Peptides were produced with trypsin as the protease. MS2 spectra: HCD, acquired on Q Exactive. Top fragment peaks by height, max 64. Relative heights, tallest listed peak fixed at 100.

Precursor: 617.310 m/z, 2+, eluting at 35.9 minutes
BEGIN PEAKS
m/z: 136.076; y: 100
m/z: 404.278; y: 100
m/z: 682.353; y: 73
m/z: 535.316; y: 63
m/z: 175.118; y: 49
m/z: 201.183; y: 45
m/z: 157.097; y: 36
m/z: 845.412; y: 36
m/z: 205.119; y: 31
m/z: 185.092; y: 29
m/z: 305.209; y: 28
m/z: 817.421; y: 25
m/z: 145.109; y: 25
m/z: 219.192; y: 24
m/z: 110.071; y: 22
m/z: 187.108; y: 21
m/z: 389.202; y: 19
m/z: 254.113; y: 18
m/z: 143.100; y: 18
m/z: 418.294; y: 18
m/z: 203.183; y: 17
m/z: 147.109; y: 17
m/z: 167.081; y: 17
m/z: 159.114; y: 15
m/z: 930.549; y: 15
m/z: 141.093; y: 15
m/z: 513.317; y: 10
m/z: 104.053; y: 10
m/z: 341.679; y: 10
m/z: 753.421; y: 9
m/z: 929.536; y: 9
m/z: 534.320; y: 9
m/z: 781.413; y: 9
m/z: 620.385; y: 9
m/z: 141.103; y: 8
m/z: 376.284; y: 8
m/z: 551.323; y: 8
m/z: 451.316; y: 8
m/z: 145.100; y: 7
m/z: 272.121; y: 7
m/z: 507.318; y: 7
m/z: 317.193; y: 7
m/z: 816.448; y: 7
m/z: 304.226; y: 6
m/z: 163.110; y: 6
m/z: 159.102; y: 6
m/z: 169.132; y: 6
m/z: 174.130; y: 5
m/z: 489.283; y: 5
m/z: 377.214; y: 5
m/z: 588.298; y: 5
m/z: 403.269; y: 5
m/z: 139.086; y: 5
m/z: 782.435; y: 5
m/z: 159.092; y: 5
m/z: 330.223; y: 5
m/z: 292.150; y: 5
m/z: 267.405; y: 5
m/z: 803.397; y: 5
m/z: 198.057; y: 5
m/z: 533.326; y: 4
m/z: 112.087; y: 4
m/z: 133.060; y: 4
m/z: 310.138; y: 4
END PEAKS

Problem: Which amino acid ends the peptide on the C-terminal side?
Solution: Valine [V].

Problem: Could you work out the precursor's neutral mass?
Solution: M = (m/z − 1.00728) × 2 = 1232.605 Da.

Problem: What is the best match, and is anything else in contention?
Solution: [iTRAQ8plex]-VMM[Oxidation]YPSSV
Conf.: 90%
Could also be: [iTRAQ8plex]-VM[Oxidation]MYPSSV 5%
The site of the modification is ambiguous.

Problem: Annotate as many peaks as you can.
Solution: imm M (104.05) | imm Y (136.08) | internal PS-CO (157.10) | internal PS-H2O (167.08) | internal PS (185.09) | y2-H2O (187.11) | y2 (205.12) | internal PSS-H2O (254.11) | internal PSS (272.12) | y3 (292.15) | whole tag (305.21) | a1 (376.28) | y4 (389.20) | b1 (404.28) | a2 (507.32) | b2 (535.32) | b3 (682.35) | b4-CH4SO (781.41) | a4 (817.42) | b4 (845.41)